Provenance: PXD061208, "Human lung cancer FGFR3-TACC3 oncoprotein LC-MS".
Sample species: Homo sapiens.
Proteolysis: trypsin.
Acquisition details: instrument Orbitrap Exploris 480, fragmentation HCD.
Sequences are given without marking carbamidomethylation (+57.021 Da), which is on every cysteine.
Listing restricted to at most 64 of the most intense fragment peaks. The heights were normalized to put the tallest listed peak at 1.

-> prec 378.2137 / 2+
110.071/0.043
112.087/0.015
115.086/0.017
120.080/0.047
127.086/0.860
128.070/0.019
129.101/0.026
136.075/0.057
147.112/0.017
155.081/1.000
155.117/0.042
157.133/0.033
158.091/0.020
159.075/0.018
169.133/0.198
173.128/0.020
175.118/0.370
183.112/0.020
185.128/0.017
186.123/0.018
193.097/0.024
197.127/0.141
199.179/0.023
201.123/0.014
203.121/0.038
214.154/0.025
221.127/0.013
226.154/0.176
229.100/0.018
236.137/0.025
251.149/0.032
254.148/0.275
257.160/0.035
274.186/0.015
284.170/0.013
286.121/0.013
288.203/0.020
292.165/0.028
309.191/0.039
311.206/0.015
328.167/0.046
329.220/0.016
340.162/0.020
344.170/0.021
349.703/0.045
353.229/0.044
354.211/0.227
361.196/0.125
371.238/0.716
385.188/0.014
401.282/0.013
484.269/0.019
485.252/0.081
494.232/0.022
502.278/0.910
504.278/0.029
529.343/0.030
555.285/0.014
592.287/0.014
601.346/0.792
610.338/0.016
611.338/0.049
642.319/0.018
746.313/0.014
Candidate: GPVMPVR, almost certain
PTMs: none
Formula: C33H58N10O8S
Monoisotopic mass: 754.4160 Da
Precursor error: -4.1 ppm
Explained intensity: 85%
Backbone bonds with an ion: 6 of 6
Species: Homo sapiens
Precursor neutral mass: 754.413 Da
Specificity: one end was not made by the enzyme
Ion assignments: [(175.118, "y1"), (274.186, "y2"), (371.238, "y3"), (502.278, "y4"), (601.346, "y5"), (349.703, "y6++"), (155.081, "b2"), (254.148, "b3"), (385.188, "b4"), (158.091, "y1-NH3"), (257.160, "y2-NH3"), (353.229, "y3-H2O"), (354.211, "y3-NH3"), (484.269, "y4-H2O"), (485.252, "y4-NH3"), (236.137, "b3-H2O"), (127.086, "a2"), (226.154, "a3"), (169.133, "internal PV-CO"), (197.127, "internal PV"), (229.100, "internal MP"), (328.167, "internal PVM"), (112.087, "imm. R-NH3")]